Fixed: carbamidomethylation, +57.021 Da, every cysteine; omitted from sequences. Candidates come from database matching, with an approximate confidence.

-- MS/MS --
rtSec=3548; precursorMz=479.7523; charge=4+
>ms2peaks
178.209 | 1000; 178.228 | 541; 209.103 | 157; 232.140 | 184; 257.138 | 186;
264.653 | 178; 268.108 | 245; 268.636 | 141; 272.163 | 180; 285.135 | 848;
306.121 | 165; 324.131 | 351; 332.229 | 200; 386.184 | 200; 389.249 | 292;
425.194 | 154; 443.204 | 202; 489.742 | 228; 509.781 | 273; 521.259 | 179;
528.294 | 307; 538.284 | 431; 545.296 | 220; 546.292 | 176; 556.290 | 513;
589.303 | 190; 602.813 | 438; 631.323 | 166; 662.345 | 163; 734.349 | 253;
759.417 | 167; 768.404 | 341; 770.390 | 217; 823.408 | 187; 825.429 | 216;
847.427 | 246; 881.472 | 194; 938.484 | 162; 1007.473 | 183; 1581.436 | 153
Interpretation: FHTGLVDAHLYCLK[GG]K
Confidence: 0.95
Formula: C87H134N24O23S; Theoretical neutral mass: 1914.9774 Da; Explained intensity: 45%; Source protein: Translation initiation factor eIF2B subunit gamma (EIF2B3, Q9NR50); Location: 195-209; Residues whose order the peaks leave open: F1-H2, Y11-L13, K14-K15
Explained peaks: 389.25 y2, 825.43 y5, 538.28 y7^2, 631.32 y9^2, 285.14 b2, 386.18 b3, 443.20 b4, 556.29 b5, 770.39 b7, 489.74 b9^2, 546.29 b10^2, 425.19 b4-H2O, 823.41 b8-H2O, 257.14 a2, 528.29 a5, 272.16 int. TGL, 324.13 int. DAH

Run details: The biological material was derived from Homo sapiens. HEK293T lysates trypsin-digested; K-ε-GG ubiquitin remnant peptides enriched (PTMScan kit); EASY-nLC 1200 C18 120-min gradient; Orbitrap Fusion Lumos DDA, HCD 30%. The sample: strain: HEK293T; material: cells; genotype: mysterin RING finger mutant (H4014N) overexpression; extract: K-ε-GG ubiquitin remnant peptide enrichment. The peptides result from digestion with trypsin. Spectra were acquired by HCD fragmentation; the instrument was Orbitrap Fusion Lumos.